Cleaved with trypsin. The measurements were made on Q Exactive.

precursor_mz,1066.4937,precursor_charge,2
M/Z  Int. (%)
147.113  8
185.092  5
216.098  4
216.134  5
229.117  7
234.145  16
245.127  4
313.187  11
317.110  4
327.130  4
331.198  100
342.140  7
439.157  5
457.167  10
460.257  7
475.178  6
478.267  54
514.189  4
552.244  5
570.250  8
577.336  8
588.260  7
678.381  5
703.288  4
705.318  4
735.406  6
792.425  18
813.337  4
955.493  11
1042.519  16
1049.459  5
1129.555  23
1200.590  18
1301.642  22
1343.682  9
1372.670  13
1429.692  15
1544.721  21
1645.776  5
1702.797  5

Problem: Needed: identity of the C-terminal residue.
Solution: K = lysine.

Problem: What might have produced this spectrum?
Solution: LDSGGGTN(deam)GATASSYGGTVFPSK [99%]

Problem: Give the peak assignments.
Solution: y3+ at 331.198, y4+ at 478.267, y11+ at 1129.555, y13+ at 1301.642, y16+ at 1544.721, y8+ at 792.425, y12+ at 1200.590, y2+ at 234.145, y10+ at 1042.519, y15+ at 1429.692, y14+ at 1372.670, y9+ at 955.493, y3-H2O+ at 313.187, b7-H2O+ at 570.250, y5+ at 577.336, y1+ at 147.113, b7+ at 588.260, y4-H2O+ at 460.257, b2+ at 229.117, y7+ at 735.406, y17+ at 1645.776, y18+ at 1702.797, internal PS at 185.092, y6+ at 678.381, y2-H2O+ at 216.134, b8+ at 703.288, internal FP at 245.127, b10-H2O+ at 813.337, internal DSGG at 317.110, internal GGT at 216.098

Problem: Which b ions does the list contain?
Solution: b2, b7 and b8.

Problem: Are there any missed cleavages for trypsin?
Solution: No.